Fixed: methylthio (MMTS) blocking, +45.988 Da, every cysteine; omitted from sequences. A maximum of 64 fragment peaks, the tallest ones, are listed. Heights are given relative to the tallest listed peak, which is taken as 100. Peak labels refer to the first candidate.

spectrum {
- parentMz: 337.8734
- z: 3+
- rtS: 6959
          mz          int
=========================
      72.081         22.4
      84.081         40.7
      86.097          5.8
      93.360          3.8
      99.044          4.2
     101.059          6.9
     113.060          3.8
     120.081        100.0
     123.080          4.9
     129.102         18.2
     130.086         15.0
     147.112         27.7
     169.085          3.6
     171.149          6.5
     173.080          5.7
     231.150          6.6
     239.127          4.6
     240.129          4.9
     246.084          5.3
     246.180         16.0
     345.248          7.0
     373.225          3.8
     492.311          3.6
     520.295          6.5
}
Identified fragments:
120.08,imm. F
84.08,imm. K-NH3
147.11,y1
72.08,imm. V
129.10,y1-H2O
246.18,y2
130.09,y1-NH3
345.25,y3
520.30,b4
86.10,imm. L/I
373.23,b3
492.31,y4
Proposed peptides:
1. KLMFFVVK 99%
Modifications: none
Elemental formula: C51H82N10O9S
Precursor error: -0.3 ppm
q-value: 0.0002
Measured neutral mass: 1010.598 Da
Residues the ladder does not order: K1-M3

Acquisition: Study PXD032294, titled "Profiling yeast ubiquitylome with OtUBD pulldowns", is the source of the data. Sample origin: Saccharomyces cerevisiae. The study tests an affinity resin built from a high-affinity ubiquitin-binding domain (OtUBD) for enriching ubiquitylated proteins from budding yeast lysates. One experiment compares OtUBD resin with a control resin under native and denaturing lysis. A second compares OtUBD-enriched ubiquitylomes of wild-type yeast with E3 ligase deletion strains (bre1Δ, pib1Δ) by label-free quantitation. Sample conditions: material: whole cell lysate, affinity pulldown eluate; medium: YPD; time: mid-exponential phase. Protein cleavage by trypsin. The data come from Q Exactive.